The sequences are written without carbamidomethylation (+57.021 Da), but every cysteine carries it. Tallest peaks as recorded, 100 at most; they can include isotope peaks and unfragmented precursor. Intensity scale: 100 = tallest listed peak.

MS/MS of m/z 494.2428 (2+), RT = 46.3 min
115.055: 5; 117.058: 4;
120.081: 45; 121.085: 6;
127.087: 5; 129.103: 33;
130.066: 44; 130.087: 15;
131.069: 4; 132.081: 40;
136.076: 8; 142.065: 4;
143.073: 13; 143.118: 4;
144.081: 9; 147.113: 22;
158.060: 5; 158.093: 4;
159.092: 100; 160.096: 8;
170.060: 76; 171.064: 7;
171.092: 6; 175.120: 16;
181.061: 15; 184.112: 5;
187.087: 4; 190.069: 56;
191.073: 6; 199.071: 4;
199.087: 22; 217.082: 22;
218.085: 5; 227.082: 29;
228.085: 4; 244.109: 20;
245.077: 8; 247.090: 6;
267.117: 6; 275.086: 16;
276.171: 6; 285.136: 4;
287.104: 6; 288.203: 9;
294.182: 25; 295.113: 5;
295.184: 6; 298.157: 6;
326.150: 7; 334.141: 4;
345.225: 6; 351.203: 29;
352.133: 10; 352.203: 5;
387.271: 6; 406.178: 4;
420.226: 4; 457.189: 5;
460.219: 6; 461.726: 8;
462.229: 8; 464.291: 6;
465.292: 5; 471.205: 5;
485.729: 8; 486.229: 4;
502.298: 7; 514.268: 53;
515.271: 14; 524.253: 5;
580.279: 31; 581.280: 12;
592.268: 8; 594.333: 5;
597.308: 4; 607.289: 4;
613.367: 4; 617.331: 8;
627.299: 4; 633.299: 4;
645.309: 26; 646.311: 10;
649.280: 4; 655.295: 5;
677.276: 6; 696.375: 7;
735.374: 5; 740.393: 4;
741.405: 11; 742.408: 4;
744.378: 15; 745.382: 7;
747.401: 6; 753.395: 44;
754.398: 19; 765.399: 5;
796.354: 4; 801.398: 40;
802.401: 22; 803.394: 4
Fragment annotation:
- y1 +K, 147.113
- y2 +F, 294.182
- y3 +G, 351.203
- y4 +Y, 514.268
- y5 +M, 645.309
- y6 +V, 744.378
- y7 +G, 801.398
- b2 +WG, 244.109
- y1-H2O, 129.103
- y1-NH3, 130.087
- y2-H2O, 276.171
- precursor-NH3(2+), 485.729
- internal-MYG, 352.133
- immonium F, 120.081
- immonium Y, 136.076
- immonium W, 159.092
- immonium F M+1, 121.085
- immonium W M+1, 160.096
- y2 M+1, 295.184
- precursor-NH3(2+) M+1, 486.229
- y4 M+1, 515.271
- y5 M+1, 646.311
- y6 M+1, 745.382
- y7 M+1, 802.401
Candidate peptides:
1. WGVMYGFK (99%)
PTMs: none | Chemical formula: C49H66N10O10S | Calculated monoisotopic mass: 986.4684 Da | Protein: ADP-ribosylhydrolase ARH1 (ADPRH, P54922) | Residues: 314-321 | Protein's organism: Homo sapiens | Neutral mass: 986.471 Da | Order not shown by the fragments: none

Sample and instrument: The sample analysed here came from Homo sapiens. For these spectra the fragmentation method was HCD.